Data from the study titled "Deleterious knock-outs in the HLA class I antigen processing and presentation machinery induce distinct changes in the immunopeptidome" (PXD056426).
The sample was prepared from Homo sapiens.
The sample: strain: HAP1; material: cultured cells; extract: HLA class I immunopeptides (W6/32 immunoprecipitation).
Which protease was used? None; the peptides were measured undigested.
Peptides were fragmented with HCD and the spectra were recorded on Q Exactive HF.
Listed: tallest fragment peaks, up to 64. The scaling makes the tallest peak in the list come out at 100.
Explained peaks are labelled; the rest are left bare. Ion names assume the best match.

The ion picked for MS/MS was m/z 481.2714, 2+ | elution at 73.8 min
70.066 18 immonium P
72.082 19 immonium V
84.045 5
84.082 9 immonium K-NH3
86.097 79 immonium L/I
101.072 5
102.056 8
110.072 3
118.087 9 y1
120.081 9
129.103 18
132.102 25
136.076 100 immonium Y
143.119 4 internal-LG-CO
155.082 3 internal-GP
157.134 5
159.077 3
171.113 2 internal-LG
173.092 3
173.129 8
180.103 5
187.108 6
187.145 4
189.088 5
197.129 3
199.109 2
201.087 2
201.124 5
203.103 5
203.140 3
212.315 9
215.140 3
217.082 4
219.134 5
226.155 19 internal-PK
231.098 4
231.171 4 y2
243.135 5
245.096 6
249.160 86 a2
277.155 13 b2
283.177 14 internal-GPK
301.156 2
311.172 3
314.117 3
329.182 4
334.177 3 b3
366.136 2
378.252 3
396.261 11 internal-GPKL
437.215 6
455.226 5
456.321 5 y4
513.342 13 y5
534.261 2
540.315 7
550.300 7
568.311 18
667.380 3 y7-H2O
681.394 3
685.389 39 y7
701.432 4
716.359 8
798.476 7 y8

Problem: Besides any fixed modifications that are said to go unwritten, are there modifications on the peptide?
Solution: No.

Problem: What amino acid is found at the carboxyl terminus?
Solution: V (valine).

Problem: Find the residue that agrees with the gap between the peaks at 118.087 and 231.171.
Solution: Gap of 113.084 observed, consistent with residue mass 113.084 for leucine or isoleucine (L/I).

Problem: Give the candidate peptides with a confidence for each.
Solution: YLGDGPKLV (0.99)